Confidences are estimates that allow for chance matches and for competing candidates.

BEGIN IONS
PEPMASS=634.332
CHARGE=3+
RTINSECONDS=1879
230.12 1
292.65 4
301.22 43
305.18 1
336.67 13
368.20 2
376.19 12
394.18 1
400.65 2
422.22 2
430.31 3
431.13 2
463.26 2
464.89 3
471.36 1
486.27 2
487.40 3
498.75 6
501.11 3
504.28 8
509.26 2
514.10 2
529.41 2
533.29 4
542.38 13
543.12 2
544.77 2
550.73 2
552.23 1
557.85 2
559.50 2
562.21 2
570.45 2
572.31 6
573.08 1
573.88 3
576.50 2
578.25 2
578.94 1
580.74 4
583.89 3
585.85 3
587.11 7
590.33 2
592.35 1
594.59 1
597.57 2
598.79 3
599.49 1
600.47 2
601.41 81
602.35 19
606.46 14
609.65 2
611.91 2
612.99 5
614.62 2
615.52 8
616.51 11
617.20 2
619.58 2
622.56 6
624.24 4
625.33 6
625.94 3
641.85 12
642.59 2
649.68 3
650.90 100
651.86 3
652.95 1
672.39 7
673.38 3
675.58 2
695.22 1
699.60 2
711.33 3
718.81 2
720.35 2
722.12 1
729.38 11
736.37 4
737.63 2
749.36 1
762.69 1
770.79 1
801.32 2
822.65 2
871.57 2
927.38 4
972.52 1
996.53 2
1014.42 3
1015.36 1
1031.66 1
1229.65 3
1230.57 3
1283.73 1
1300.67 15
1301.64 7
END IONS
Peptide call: SPGSTPTTPTSSQAPQK[+229.1629] (confident, 99%)
Chemical formula: C77[13C]4H134N21[15N]O30; Backbone bonds with an ion: 8 of 16; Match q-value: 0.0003; Protein match: Nuclear pore complex protein Nup214 (NUP214, P35658); Organism: Homo sapiens; Neutral mass: 1899.974 Da; Residues whose order the peaks leave open: S1-T5, P6-T8, P9-T10, S12-Q13
Fragment matches:
y3(2+)	301.22
y4(2+)	336.67
y1	376.19
b5	430.31
y2-NH3	487.40
b11-H2O(2+)	498.75
y2	504.28
b12-H2O(2+)	542.38
y3	601.41
y3 M+1	602.35
b13-H2O(2+)	606.46
b14-H2O(2+)	641.85
b14(2+)	650.90
y4	672.39
y4 M+1	673.38
b8-H2O	711.33
b8	729.38
y12(2+)	736.37
b10	927.38
b11	1014.42
b11 M+1	1015.36
b13	1229.65
b13 M+1	1230.57
b14	1300.67
b14 M+1	1301.64

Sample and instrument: This sample is of Homo sapiens origin. Live SH-SY5Y cells treated with probe (5 µM) ± competitor (25 µM) 30 min; lysis, CuAAC click to biotin-azide, MeOH/CHCl3 precipitation, reduction/alkylation, streptavidin enrichment, on-bead trypsin digestion, TMT labelling, fractionation; Orbitrap Fusion Lumos. Recorded for this sample: strain: SH-SY5Y; material: cell lysate; extract: streptavidin enrichment of probe-labelled proteins. Cleaved with trypsin. Setup: Orbitrap Fusion Lumos, CID. Fragment m/z values are accurate only to about 0.5.